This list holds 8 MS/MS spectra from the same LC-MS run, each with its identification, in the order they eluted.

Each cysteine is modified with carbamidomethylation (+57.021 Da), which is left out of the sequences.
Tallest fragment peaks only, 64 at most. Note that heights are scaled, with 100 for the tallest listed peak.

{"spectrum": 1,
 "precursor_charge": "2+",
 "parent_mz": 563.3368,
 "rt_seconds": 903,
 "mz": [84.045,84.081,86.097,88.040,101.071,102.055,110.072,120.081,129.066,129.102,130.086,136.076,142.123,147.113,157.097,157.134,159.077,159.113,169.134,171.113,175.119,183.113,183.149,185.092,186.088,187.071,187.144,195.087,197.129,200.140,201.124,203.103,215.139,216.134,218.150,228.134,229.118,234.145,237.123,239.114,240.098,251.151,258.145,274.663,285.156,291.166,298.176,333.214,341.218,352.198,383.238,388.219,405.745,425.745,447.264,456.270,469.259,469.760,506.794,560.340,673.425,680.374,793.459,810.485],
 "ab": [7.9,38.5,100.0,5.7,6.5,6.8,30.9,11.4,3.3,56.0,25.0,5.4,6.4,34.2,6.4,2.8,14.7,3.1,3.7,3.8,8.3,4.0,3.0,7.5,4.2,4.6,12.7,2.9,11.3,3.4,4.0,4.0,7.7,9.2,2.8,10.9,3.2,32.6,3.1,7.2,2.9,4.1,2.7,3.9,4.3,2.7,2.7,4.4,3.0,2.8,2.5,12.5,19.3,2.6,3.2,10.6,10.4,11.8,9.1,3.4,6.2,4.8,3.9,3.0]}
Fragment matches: y1 147.11; y2 234.15; y3 333.21; y5 560.34; y6 673.43; y7 810.49; y7^2 405.75; y8^2 456.27; y9^2 506.79; b2 215.14; b6 680.37; b7 793.46; y1-H2O 129.10; y1-NH3 130.09; y2-H2O 216.13; y8-H2O^2 447.26; b2-H2O 197.13; b3-H2O 298.18; b5-H2O^2 274.66; a2 187.14; int(TT-H2O) 185.09; int(LN-CO) 200.14; int(TT) 203.10; int(LN) 228.13; int(TH) 239.11; int(HL) 251.15; int(LNI) 341.22; int(THL) 352.20; imm. K-NH3 84.08; imm. L/I 86.10; imm. H 110.07
Shortlist:
#1 ITTHLNIVSK (99%)

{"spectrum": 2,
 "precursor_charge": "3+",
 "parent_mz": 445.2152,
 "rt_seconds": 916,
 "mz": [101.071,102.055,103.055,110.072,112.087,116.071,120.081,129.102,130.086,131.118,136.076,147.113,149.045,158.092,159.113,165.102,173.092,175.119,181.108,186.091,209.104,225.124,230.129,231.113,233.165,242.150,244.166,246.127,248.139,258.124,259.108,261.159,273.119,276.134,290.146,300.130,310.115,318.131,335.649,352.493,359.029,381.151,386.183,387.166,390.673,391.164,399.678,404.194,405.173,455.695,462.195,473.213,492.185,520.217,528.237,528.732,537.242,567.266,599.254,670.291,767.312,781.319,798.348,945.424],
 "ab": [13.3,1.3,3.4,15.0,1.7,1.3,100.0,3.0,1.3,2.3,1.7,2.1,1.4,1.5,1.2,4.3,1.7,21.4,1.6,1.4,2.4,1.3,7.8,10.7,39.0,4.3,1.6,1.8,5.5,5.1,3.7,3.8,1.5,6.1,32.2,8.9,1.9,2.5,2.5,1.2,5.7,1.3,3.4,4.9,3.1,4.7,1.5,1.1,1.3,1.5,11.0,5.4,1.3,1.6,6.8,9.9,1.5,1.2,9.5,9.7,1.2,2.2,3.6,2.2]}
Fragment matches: y1 175.12; y2 290.15; y3 405.17; y4 462.20; y5 599.25; y5^2 300.13; y6 670.29; y6^2 335.65; y7 798.35; y7^2 399.68; y8 945.42; y8^2 473.21; y9^2 537.24; b2 261.16; y1-NH3 158.09; y2-NH3 273.12; y3-H2O 387.17; y7-NH3 781.32; y7-H2O^2 390.67; y7-NH3^2 391.16; y9-H2O^2 528.24; y9-NH3^2 528.73; a2 233.17; int(AH-CO) 181.11; int(AH) 209.10; int(IQ) 242.15; int(QF-CO) 248.14; int(QF) 276.13; int(HGD) 310.12; int(AHGD) 381.15; int(QFQ) 404.19; imm. Q 101.07; imm. H 110.07; imm. R-NH3 112.09; imm. F 120.08
Shortlist:
#1 FIQFQAHGDDR (99%)

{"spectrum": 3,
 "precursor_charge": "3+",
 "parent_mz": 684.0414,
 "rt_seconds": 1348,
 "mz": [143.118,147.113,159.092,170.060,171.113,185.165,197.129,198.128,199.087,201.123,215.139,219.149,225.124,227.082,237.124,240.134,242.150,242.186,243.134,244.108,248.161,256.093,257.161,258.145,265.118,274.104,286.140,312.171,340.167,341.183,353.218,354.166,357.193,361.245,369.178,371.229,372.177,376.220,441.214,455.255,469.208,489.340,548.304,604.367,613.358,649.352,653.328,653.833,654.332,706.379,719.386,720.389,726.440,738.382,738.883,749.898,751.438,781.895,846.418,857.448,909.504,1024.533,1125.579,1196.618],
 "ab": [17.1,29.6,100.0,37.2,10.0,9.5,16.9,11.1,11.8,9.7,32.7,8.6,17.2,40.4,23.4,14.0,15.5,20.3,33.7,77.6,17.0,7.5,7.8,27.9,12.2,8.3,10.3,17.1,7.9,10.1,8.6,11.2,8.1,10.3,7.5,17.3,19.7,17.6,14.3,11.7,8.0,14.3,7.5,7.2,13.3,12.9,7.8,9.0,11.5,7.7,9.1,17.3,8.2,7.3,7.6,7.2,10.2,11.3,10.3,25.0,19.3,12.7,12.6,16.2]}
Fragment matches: y1 147.11; y2 248.16; y3 361.25; y4 489.34; y5 604.37; y6 751.44; y6^2 376.22; y8 909.50; y8^2 455.26; y9 1024.53; y10 1125.58; y11 1196.62; y13^2 719.39; b2 242.19; b3 371.23; b5 613.36; b6 726.44; y12-H2O^2 653.83; y12-NH3^2 654.33; b3-H2O 353.22; int(TDG-H2O) 256.09; int(TDG) 274.10; int(ELE-H2O) 354.17; int(ELE) 372.18
Shortlist:
#1 LKELEIQATDGTFDKLTK (99%)
Apparently also in the isolation window: WGIESGLM(ox)TTVHATTATQK, 3+, precursor 683.34. Ions: b2 244.11; b3 357.19; y5 548.30; y6 649.35; y7 720.39; y8 857.45

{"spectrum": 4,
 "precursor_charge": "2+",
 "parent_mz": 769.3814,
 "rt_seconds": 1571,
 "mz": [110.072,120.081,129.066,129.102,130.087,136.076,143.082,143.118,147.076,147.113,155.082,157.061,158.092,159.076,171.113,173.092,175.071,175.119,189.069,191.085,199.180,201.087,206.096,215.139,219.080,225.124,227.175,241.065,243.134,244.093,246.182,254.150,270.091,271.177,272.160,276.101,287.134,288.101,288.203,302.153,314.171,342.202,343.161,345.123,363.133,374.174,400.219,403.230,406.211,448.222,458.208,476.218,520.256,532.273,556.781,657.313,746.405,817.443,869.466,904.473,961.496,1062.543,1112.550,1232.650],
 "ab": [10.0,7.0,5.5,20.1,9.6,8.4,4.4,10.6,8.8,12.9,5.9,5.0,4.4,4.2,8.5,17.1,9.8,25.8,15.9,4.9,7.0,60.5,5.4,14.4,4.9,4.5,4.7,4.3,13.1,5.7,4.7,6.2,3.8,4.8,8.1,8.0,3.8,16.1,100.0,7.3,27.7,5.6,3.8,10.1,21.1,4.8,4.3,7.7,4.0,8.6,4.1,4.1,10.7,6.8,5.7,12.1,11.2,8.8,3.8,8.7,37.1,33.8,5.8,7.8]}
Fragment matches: y1 175.12; y2 288.20; y3 403.23; y4 532.27; y6 746.41; y7 817.44; y8 904.47; y9 961.50; y10 1062.54; y12 1232.65; b2 175.07; b4 363.13; b5 476.22; y1-NH3 158.09; y2-NH3 271.18; y7-H2O^2 400.22; b2-H2O 157.06; b3-H2O 288.10; b4-H2O 345.12; b5-H2O 458.21; a2 147.08; a5 448.22; int(GL-CO) 143.12; int(AT-H2O) 155.08; int(TG) 159.08; int(GL) 171.11; int(AT) 173.09; int(MG) 189.07; int(SM-CO) 191.09; int(LT) 215.14; int(SM) 219.08; int(IE-H2O) 225.12; int(IE) 243.13; int(GLT-H2O) 254.15; int(GLT) 272.16; int(SMG) 276.10; int(MGL) 302.15
Shortlist:
#1 SSMGLTGSATIEDLR (99%)

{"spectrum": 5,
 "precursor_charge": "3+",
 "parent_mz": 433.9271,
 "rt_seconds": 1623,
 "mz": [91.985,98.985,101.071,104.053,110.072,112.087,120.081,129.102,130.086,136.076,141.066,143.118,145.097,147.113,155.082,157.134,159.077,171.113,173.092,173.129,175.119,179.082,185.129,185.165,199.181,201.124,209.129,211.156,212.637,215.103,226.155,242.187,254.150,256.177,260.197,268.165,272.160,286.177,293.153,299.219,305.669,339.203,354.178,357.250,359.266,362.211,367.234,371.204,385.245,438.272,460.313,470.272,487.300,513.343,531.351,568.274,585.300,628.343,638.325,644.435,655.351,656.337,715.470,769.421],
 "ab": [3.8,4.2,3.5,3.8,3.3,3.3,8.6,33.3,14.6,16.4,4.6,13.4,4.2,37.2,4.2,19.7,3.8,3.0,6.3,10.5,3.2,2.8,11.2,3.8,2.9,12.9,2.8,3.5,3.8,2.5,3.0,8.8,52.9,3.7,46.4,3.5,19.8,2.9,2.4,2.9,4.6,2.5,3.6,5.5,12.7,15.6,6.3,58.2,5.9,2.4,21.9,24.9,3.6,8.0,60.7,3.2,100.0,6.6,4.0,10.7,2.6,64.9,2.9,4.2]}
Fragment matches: y1 147.11; y2 260.20; y3 359.27; y4 460.31; y5 531.35; y6 644.44; y7 715.47; b2 256.18; b3 371.20; b4 470.27; b5 585.30; b5^2 293.15; b6 656.34; b7 769.42; y1-H2O 129.10; y1-NH3 130.09; y2-H2O 242.19; y5-H2O 513.34; b3-NH3 354.18; b5-NH3 568.27; b6-H2O 638.33; a6 628.34; int(AT-CO) 145.10; int(AT-H2O) 155.08; int(AI-CO) 157.13; int(AT) 173.09; int(TV-CO) 173.13; int(AI) 185.13; int(TV) 201.12; int(VD) 215.10; int(ATV-H2O) 254.15; int(IAT-H2O) 268.17; int(ATV) 272.16; int(IAT) 286.18; int(IATV) 385.25; imm. R-NH3 112.09
Shortlist:
#1 RVDVDAIATVLK (99%)

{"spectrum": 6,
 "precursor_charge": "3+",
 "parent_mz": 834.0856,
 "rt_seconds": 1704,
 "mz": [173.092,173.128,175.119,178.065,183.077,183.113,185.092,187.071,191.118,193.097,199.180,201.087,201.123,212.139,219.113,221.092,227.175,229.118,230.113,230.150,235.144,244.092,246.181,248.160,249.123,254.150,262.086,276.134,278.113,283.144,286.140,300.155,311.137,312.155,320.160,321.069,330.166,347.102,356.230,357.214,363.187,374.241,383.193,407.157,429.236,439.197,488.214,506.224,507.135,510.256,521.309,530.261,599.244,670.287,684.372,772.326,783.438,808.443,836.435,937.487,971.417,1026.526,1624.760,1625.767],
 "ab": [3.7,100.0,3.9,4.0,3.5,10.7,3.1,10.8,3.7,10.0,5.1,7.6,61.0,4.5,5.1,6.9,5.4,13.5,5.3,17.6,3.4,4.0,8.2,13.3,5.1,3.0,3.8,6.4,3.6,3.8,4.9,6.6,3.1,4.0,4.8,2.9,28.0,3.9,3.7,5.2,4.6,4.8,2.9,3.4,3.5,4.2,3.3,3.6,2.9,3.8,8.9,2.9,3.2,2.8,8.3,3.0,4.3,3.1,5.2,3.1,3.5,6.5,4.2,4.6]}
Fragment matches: y2 246.18; y3 374.24; y4 521.31; y5 684.37; y6 783.44; y9 1026.53; y15 1624.76; b2 201.12; b3 330.17; b4 429.24; y3-H2O 356.23; y3-NH3 357.21; b2-H2O 183.11; b3-H2O 312.16; a2 173.13; int(PS) 185.09; int(AD) 187.07; int(AF-CO) 191.12; int(TK-H2O) 212.14; int(AF) 219.11; int(VE) 229.12; int(TK) 230.15; int(GAD) 244.09; int(FT) 249.12; int(FQ) 276.13; int(YF-CO) 283.14; int(ADV) 286.14; int(EVA) 300.16; int(YF) 311.14; int(AFT) 320.16; int(YFQ) 439.20; int(PSNDGQ) 599.24; y15 iso1 1625.77
Shortlist:
#1 TVEVAFTKPSNDGQGADVYFQVK (90%)
Apparently also in the isolation window: GYGEVLTTCCGEAEAQTCFDTK, 3+, precursor 833.02. Ions: b2 221.09; y2 248.16; b3 278.11; y3 363.19; b4 407.16; b5 506.22; y4 510.26; y5 670.29

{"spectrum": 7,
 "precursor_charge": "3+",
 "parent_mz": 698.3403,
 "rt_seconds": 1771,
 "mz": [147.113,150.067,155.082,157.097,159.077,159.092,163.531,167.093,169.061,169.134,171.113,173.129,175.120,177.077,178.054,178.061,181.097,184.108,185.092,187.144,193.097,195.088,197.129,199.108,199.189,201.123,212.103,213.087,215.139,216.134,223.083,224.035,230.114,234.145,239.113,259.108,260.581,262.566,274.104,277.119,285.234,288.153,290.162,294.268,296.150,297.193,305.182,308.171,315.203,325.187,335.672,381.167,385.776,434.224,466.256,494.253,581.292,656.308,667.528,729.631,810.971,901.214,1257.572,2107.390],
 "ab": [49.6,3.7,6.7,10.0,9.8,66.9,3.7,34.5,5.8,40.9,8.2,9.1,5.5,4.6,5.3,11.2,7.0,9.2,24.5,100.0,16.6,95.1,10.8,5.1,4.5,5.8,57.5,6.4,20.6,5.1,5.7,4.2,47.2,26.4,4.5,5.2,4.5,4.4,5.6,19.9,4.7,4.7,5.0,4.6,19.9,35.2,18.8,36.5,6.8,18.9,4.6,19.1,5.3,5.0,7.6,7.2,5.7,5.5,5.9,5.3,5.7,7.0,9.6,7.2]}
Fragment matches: y1 147.11; y2 234.15; y3 305.18; y4 434.22; y5 581.29; y11 1257.57; b3 230.11; y2-H2O 216.13; y3-NH3 288.15; b3-H2O 212.10; b4-H2O 325.19; int(IGH) 308.17; int(GHW) 381.17; int(IGHW) 494.25; imm. W 159.09
Shortlist:
#1 GATIIGHWPTEGYEFEASK (90%)

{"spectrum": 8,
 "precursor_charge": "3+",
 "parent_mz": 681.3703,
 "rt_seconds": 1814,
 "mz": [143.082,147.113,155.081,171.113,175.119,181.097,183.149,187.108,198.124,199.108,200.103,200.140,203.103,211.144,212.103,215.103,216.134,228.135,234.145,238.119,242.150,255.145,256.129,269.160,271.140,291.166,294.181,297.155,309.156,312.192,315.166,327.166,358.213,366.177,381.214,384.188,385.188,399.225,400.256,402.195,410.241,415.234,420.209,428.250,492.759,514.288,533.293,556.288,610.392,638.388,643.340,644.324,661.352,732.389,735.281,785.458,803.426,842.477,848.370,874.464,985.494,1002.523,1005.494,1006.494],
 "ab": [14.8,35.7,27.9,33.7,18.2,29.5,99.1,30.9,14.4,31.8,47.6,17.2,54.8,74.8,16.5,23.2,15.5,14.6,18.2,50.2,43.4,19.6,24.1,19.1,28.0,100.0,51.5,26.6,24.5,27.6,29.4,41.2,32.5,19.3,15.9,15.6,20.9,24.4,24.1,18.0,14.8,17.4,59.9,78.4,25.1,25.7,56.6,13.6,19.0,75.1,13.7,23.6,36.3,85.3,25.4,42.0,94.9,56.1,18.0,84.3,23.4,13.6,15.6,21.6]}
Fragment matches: y1 147.11; y2 234.15; y3 291.17; y4 420.21; y5 533.29; y6 661.35; y7 732.39; y8 803.43; y9 874.46; y10 1002.52; b2 200.14; b3 315.17; b4 428.25; b6 638.39; b7 785.46; b8 842.48; y2-H2O 216.13; y4-H2O 402.20; y6-H2O 643.34; y6-NH3 644.32; y10-NH3 985.49; y10-H2O^2 492.76; b3-H2O 297.16; b4-H2O 410.24; a4 400.26; a6 610.39; int(AA) 143.08; int(GP) 155.08; int(PT-CO) 171.11; int(PT-H2O) 181.10; int(LP-CO) 183.15; int(PT) 199.11; int(QA) 200.10; int(LP) 211.14; int(GPT-H2O) 238.12; int(QL) 242.15; int(GPT) 256.13; int(QAA) 271.14; int(PTQ-H2O) 309.16; int(PTQ) 327.17; int(PIF) 358.21; int(GPTQ) 384.19; int(PIFG) 415.23
Shortlist:
#1 KADLPIFGPTQAAAQLEGSK (99%)

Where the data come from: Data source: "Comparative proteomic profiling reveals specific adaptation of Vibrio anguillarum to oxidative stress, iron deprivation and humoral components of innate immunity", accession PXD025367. The sample was taken from Vibrio anguillarum. Protease used: trypsin. The instrument in this experiment was Q Exactive; ions were fragmented by HCD.